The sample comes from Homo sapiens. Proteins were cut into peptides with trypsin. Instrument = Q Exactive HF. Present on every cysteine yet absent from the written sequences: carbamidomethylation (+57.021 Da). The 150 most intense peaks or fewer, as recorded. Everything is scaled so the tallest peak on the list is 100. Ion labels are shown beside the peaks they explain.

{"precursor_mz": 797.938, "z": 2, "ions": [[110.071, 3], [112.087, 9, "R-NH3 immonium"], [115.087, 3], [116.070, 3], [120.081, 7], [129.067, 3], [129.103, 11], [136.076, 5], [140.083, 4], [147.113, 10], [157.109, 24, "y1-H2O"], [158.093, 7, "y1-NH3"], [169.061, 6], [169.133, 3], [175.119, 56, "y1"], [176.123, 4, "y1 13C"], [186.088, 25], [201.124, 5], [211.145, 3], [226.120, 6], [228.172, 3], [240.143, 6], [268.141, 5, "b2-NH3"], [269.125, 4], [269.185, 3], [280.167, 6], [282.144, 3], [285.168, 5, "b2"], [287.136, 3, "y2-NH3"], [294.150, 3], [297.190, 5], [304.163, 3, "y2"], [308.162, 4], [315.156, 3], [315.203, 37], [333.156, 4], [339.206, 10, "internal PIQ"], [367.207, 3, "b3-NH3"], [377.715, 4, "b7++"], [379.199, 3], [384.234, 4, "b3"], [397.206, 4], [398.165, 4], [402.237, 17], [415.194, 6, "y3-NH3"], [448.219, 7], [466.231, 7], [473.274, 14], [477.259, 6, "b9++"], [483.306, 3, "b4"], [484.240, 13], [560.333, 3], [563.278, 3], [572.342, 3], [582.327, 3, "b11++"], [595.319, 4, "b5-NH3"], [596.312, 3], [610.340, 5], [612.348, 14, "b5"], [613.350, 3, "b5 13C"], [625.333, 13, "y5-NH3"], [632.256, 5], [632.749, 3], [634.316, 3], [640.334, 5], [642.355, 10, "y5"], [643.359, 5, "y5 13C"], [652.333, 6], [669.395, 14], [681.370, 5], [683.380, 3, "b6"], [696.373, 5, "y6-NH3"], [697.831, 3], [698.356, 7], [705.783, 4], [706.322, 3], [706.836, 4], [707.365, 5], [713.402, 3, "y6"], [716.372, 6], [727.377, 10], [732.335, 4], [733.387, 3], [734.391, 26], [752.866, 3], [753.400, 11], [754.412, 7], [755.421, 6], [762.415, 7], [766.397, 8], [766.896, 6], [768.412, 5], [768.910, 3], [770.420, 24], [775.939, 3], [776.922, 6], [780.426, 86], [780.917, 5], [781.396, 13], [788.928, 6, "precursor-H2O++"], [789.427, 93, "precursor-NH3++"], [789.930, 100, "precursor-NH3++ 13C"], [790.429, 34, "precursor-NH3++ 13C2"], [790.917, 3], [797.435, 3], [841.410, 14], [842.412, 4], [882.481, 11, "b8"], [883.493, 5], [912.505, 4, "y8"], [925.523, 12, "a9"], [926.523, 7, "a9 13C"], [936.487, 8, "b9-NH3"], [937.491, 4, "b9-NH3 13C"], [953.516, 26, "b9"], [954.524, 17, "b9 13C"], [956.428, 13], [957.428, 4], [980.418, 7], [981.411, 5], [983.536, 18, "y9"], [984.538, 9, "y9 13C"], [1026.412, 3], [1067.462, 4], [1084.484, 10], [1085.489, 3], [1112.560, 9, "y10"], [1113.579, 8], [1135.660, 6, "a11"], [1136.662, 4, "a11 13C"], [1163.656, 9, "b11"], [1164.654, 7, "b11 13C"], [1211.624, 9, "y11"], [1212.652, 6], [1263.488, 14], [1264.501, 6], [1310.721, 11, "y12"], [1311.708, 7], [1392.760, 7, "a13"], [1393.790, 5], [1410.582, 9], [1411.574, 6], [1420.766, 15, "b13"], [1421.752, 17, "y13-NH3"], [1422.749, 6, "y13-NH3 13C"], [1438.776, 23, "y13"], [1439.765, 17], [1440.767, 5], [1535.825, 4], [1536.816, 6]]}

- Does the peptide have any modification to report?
  Nope.

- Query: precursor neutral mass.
  Mass (neutral) 1593.861 Da, computed as (m/z − 1.00728) × 2.

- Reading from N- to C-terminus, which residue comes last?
  It is arginine (R).

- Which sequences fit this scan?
  RQVVEAAQAPIQER (confident)